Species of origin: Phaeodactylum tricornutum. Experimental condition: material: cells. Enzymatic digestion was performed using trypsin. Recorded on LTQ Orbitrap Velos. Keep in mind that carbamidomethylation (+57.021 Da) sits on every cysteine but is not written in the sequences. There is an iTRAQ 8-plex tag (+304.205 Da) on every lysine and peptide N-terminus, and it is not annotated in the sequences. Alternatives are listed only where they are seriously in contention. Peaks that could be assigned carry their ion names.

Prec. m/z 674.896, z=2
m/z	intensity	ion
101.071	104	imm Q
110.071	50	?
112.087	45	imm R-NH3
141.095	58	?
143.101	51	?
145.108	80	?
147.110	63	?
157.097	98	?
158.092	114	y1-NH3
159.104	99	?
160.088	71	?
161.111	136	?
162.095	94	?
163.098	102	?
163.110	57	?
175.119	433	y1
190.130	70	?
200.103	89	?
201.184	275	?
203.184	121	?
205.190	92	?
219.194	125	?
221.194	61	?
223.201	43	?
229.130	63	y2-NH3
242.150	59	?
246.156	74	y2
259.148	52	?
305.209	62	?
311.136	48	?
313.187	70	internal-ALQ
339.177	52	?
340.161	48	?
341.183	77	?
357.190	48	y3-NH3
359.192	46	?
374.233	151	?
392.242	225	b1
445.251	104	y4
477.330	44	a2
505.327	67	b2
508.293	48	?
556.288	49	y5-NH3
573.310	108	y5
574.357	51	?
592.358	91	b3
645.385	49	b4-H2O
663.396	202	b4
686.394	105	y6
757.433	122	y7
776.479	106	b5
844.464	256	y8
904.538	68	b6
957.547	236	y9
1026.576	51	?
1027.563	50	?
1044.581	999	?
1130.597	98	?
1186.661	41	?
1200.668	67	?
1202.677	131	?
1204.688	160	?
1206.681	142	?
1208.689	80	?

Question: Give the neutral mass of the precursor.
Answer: 1347.777 Da = 2 × (m/z − 1.00728).

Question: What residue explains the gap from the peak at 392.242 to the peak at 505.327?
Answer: Between the peaks lies a gap of 113.085, matching leucine or isoleucine (L/I), for which the residue mass is 113.084.

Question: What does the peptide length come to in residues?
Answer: Its length is 10 residues.

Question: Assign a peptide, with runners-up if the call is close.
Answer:
1) SLSALQAQAR (99%)

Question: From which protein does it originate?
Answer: Uncharacterized protein (PTTT1_LOCUS32869, A0A8J9TRA0), residues 343 to 352.

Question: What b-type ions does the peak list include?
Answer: b1, b2, b3, b4, b5 and b6.